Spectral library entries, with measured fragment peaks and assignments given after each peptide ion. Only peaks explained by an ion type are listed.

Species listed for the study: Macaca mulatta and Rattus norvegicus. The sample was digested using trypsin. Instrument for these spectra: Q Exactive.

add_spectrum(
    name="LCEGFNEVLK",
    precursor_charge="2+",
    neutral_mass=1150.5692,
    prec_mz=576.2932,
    masses=[84.045, 84.081, 86.097, 102.055, 120.081, 129.102, 130.086, 147.112, 189.105, 217.100, 233.058, 244.092, 260.196, 343.160, 359.263, 448.179, 488.304, 585.318, 602.350, 749.419, 806.436, 917.465, 935.476, 1038.490],
    heights=[7, 36, 100, 13, 16, 34, 8, 12, 28, 19, 3, 3, 10, 4, 5, 4, 3, 3, 7, 4, 18, 4, 12, 17],
    ann=["immonium E-H2O", "immonium K-NH3", "immonium L/I", "immonium E", "immonium F", "y1-H2O", "y1-NH3", "y1", "a2", "b2", "int CE", "int NE", "y2", "int NEV", "y3", "int EGFN", "y4", "y5-NH3", "y5", "y6", "y7", "y8-H2O", "y8", "y9"]
)
ID confidence: confident, 99%